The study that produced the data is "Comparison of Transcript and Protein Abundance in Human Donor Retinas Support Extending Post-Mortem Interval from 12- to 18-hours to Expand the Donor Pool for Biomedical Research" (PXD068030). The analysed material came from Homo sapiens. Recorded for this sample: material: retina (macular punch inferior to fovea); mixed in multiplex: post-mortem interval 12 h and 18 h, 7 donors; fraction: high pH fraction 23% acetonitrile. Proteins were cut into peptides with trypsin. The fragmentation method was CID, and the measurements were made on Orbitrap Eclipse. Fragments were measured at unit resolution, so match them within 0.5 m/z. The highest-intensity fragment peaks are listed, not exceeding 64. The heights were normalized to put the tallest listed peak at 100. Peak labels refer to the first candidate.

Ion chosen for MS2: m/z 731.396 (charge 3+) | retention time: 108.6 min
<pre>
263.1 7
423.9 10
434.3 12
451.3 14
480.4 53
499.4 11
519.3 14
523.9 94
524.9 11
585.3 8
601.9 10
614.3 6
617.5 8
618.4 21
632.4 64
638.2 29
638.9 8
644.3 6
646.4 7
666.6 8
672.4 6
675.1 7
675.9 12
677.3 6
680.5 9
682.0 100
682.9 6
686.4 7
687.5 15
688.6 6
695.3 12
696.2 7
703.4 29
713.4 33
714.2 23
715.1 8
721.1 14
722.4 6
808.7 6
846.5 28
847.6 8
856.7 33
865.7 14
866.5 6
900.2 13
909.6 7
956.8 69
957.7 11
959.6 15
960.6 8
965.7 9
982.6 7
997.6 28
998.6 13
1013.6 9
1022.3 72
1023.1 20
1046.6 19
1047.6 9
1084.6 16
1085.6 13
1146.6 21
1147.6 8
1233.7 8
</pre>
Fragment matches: y_2 at 263.1, y_6 at 677.3, y_11 at 1146.6, y_12 at 1233.7, b_1 at 434.3, b_3 at 632.4, b_5 at 846.5, b_5^2+ at 423.9, b_6 at 959.6, b_6^2+ at 480.4, b_7 at 1046.6, b_7^2+ at 523.9, b_10^2+ at 680.5, b_14^2+ at 865.7, b_16^2+ at 965.7, b_17^2+ at 1022.3, y_14-H2O^2+ at 722.4, b_4-H2O at 713.4, b_11-H2O^2+ at 721.1, b_14-H2O^2+ at 856.7, b_15-H2O^2+ at 900.2, b_16-H2O^2+ at 956.8, b_5 isotope at 847.6, b_6 isotope at 960.6, b_7 isotope at 1047.6, y_11 isotope at 1147.6
Best candidate: [TMTpro]-EPTVDISPDTVGTLSLIM (high, 90%)
Theoretical neutral mass: 2191.1618 Da | Share of listed intensity explained: 55% | Bonds covered: 10 of 17 | Source protein: Programmed cell death 6-interacting protein (PDCD6IP, Q8WUM4) | Residues: 174-191 | Organism: Homo sapiens | Measured neutral mass: 2191.166 Da | Peptide ends: one end was not made by the enzyme | Order not shown by the fragments: P2-T3, V4-D5, P8-T10, V11-G12, T13-L14, S15-L16